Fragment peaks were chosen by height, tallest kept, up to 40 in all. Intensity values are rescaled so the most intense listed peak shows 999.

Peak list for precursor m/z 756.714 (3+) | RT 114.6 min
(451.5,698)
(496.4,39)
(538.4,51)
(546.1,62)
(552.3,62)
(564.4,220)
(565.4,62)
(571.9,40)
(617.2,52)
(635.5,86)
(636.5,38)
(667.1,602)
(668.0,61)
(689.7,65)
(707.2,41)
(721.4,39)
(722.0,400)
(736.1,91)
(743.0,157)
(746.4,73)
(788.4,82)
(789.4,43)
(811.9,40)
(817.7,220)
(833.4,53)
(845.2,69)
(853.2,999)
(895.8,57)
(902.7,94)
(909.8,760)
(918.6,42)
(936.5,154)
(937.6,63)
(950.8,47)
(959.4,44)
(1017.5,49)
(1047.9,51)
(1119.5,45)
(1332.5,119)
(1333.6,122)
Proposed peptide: (tmtpro)-YDDFNC(cam)NVWDALK(tmtpro), very high
PTMs: a TMTpro tag on the N-terminus, carbamidomethylation on C6 and a TMTpro tag on K13
Molecular formula: C90[13C]14H152N20[15N]4O30S
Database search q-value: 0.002
Protein: Guanine nucleotide-binding protein G(I)/G(S)/G(T) subunit beta-1 (Gnb1, P62874)
Residues: 289-301
Protein's organism: Mus musculus
Order taken from the database: Y1-N5, N7-V8, W9-D10
Ions assigned:
* 853.2 = b11²⁺
* 909.8 = b12²⁺
* 451.5 = y1
* 667.1 = b8²⁺
* 817.7 = b10²⁺
* 564.4 = y2
* 936.5 = y5
* 1333.6 = b8 13C
* 1332.5 = b8
* 635.5 = y3
* 937.6 = y5 13C
* 1119.5 = b6
* 959.4 = b5
* 918.6 = y5-H2O
* 636.5 = y3 13C

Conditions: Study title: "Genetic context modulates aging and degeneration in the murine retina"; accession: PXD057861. The sample was sourced from Mus musculus. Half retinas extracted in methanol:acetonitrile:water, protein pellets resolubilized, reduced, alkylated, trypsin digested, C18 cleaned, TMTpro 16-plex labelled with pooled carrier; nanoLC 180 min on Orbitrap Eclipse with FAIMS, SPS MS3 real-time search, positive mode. Recorded for this sample: material: retina; mixed conditions: nine mouse strains at 4, 12 and 18 months, both sexes, plus pooled carrier channel. The digesting enzyme was trypsin. MS2 spectra: CID, acquired on Orbitrap Eclipse. Fragments were measured at unit resolution, so match them within 0.5 m/z.